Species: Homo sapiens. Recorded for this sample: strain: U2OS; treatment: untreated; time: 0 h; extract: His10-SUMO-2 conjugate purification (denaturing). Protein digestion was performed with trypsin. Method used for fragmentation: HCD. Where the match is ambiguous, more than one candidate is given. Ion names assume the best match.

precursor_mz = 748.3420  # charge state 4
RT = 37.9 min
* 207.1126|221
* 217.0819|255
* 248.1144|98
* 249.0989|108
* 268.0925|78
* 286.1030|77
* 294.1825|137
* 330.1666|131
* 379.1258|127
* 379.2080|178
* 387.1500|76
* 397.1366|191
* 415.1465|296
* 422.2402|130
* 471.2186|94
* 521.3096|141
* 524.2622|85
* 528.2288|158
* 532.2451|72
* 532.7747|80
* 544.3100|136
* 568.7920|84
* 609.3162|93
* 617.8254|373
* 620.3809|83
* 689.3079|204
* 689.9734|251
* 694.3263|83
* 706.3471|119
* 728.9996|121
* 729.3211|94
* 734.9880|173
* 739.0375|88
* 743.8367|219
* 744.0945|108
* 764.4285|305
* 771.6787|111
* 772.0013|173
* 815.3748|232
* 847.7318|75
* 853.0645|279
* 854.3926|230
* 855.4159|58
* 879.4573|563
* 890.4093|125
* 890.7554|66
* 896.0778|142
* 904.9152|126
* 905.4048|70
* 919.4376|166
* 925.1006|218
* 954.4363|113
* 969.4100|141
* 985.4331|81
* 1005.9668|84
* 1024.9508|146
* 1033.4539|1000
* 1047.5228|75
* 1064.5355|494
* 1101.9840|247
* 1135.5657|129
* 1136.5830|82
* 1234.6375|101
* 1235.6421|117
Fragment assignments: 217.0819: b2, 286.1030: b3-H2O, 330.1666: internal SEL, 379.2080: internal LQH, 415.1465: b4-H2O, 528.2288: b5-H2O, 689.3079: y17 3+, 734.9880: y18 3+, 743.8367: precursor-NH3 4+, 815.3748: y20 3+, 853.0645: y21 3+, 854.3926: y14 2+, 896.0778: y22 3+, 904.9152: b16 2+, 925.1006: y23 3+, 1024.9508: y17-NH3 2+, 1033.4539: y17 2+, 1101.9840: y18 2+
Ranked matches:
1. ESSELLQHPC[+57.0215]TPSGERPFRC[+57.0215]GEC[+57.0215]QK with an M+1 precursor, high, 90%
Modifications: carbamidomethylation on C10, carbamidomethylation on C20 and carbamidomethylation on C23; Theoretical neutral mass: 2988.3277 Da; Share of listed intensity explained: 40%; Cleavages seen: 8 of 24; Neutral mass: 2989.339 Da (M+1 peak)